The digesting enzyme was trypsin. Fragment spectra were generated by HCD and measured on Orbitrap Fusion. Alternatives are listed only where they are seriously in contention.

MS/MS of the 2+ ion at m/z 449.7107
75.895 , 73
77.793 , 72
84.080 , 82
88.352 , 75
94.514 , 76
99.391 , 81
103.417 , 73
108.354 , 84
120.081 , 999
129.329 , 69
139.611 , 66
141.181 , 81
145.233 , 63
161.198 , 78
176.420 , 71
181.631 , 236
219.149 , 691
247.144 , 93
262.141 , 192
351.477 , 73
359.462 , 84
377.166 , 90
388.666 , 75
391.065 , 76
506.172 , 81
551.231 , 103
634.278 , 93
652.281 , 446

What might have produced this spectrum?
FVTSSDDK
P(correct): 95%

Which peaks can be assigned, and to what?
{"84.080": "imm(K-NH3)", "120.081": "imm(F)", "219.149": "a(2)", "247.144": "b(2)", "262.141": "y(2)", "377.166": "y(3)", "551.231": "y(5)", "634.278": "y(6)-H2O", "652.281": "y(6)"}

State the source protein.
Pre-mRNA-processing factor 17 (Q9XIJ3), residues 427 to 434; it is shared, with other genes numbering 5.

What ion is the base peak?
What appears at m/z 120.081 is imm(F), namely the immonium ion of phenylalanine.